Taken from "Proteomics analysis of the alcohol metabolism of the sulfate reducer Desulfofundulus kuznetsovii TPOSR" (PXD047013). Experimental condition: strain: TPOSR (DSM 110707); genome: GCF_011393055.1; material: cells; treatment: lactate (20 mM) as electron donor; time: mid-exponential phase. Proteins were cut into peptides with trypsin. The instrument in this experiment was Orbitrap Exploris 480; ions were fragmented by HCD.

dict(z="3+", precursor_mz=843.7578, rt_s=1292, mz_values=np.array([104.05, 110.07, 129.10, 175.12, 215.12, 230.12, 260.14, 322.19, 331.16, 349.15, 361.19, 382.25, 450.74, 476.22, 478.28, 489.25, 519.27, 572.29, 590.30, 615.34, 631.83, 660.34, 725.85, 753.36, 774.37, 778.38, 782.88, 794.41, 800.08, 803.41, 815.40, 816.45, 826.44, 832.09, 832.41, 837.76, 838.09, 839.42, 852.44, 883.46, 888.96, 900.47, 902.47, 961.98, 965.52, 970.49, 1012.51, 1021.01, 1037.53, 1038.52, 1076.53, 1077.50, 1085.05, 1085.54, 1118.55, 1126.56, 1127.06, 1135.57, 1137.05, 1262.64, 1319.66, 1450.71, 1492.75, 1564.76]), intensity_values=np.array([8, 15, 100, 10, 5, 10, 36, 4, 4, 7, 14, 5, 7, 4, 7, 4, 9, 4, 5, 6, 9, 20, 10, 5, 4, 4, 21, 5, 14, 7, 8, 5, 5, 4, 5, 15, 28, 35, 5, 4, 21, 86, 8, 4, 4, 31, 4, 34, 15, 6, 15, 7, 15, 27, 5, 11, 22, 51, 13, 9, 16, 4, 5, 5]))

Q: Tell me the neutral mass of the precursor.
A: 2528.252 Da = 3 × (m/z − 1.00728).

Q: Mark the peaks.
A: 175.12 (y_1); 322.19 (y_2); 478.28 (y_4); 615.34 (y_5); 900.47 (y_8); 450.74 (y_8++); 1037.53 (y_9); 519.27 (y_9++); 1262.64 (y_11); 631.83 (y_11++); 1319.66 (y_12); 660.34 (y_12++); 1450.71 (y_13); 725.85 (y_13++); 1564.76 (y_14); 782.88 (y_14++); 839.42 (y_15++); 888.96 (y_16++); 970.49 (y_17++); 1021.01 (y_18++); 1085.05 (y_19++); 1135.57 (y_20++); 800.08 (y_21+++); 260.14 (b_2); 361.19 (b_3); 489.25 (b_4); 590.30 (b_5); 753.36 (b_6); 852.44 (b_7); 965.52 (b_8); 1492.75 (b_13); 815.40 (b_14++); 774.37 (y_14-NH3++); 961.98 (y_17-NH3++); 1012.51 (y_18-NH3++); 1076.53 (y_19-NH3++); 1126.56 (y_20-H2O++); 1127.06 (y_20-NH3++); 572.29 (b_5-H2O); 837.76 (parent-H2O+++); 838.09 (parent-NH3+++); 230.12 (int TQ); 331.16 (int TQT); 104.05 (imm M); 110.07 (imm H)

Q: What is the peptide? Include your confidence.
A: MKTQTYVLNMGPQHPSTHGVFR (almost certain)